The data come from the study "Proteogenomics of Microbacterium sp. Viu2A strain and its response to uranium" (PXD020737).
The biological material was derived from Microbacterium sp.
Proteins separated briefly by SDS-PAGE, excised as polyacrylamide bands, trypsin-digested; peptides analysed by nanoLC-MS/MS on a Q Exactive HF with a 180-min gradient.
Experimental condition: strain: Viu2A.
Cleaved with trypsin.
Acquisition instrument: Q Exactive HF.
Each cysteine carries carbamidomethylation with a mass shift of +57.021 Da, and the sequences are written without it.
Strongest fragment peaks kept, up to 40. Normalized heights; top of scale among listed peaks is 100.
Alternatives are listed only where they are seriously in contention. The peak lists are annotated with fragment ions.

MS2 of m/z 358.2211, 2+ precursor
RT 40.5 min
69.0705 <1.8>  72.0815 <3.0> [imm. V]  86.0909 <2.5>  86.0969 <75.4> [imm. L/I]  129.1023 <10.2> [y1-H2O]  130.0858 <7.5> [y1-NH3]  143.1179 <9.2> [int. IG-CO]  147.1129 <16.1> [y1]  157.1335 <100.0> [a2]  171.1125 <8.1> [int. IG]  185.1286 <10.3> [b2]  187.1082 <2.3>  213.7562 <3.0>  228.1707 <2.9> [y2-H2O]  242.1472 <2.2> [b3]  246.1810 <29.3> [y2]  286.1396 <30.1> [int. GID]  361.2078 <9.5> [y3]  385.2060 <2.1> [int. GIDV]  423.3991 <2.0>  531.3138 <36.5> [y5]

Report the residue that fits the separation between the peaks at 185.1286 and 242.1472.
Gap of 57.0186 observed, consistent with residue mass 57.0215 for glycine (G).

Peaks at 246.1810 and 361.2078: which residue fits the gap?
The distance between the peaks is 115.0268, which fits the residue mass of aspartate (D), 115.0269.

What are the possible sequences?
AIGIDVK
Conf.: confident